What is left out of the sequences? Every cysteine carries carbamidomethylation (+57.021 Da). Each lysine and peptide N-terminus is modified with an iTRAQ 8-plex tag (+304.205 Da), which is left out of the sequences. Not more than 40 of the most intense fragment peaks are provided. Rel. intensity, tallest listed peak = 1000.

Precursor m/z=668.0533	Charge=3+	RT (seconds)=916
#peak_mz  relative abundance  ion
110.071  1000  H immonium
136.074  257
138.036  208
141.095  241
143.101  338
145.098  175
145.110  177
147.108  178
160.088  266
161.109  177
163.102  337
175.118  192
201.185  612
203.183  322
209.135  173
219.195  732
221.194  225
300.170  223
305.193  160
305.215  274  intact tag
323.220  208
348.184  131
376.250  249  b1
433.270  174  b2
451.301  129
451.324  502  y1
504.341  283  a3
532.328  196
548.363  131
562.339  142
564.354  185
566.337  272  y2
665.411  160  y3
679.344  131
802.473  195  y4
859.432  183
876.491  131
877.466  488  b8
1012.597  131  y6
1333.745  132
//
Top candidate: AGVSGGGSLPIHVDK
Confidence in the match: 0.99
PTMs: only the fixed ones
Monoisotopic mass: 2001.1468 Da
Share of listed intensity explained: 36%
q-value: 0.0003
Stretches of unproven order: V3-S8, P10-I11

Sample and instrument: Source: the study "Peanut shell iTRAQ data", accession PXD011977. The sample derives from Arachis hypogaea. Sample conditions: run type: fraction series; material: shell; extract: high-pH reversed-phase peptide fraction; itraq channels: mixed treatment conditions. Protease for the digest: trypsin. The instrument in this experiment was TripleTOF 5600.